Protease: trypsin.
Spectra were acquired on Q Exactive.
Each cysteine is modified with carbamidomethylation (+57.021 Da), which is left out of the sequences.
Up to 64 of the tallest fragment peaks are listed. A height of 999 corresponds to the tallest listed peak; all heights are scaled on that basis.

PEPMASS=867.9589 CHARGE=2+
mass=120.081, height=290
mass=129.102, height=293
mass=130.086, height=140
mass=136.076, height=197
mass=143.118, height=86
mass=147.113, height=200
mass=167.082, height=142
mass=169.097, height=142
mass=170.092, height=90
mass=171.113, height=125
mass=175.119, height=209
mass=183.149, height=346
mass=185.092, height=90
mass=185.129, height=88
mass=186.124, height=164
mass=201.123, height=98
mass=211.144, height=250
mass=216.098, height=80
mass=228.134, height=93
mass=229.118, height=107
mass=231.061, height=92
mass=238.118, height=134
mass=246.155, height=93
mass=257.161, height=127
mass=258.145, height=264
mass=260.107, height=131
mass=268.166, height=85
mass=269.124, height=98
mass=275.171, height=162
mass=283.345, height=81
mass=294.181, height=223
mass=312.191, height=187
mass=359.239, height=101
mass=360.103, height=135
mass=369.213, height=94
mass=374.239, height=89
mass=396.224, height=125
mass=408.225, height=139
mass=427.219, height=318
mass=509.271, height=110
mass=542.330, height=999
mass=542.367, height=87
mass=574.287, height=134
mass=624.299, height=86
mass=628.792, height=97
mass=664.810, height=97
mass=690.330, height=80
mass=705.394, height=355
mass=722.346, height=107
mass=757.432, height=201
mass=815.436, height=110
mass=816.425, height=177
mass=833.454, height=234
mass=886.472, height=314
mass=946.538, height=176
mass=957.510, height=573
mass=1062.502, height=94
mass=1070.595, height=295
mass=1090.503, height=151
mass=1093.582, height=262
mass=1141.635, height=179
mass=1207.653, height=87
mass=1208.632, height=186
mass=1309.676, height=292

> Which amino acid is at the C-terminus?
Lysine, written K.

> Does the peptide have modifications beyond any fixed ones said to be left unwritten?
No, none to report.

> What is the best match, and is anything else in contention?
GGTPLTDFIQYPAVQK
Probability: 99%

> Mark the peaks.
immonium F 120.081
y1-H2O+ 129.102
y1-NH3+ 130.086
immonium Y 136.076
y1+ 147.113
b3+ 216.098
y2-H2O+ 257.161
y2-NH3+ 258.145
internal PAV 268.166
y2+ 275.171
internal TPL-H2O 294.181
internal TPL 312.191
internal GTPL 369.213
y3+ 374.239
internal PAVQ 396.224
b5-H2O+ 408.225
internal PLTD 427.219
b6-H2O+ 509.271
y5+ 542.330
internal PLTDF 574.287
b7-H2O+ 624.299
y6+ 705.394
y7-NH3+ 816.425
y7+ 833.454
y8+ 946.538
y10+ 1208.632
y11+ 1309.676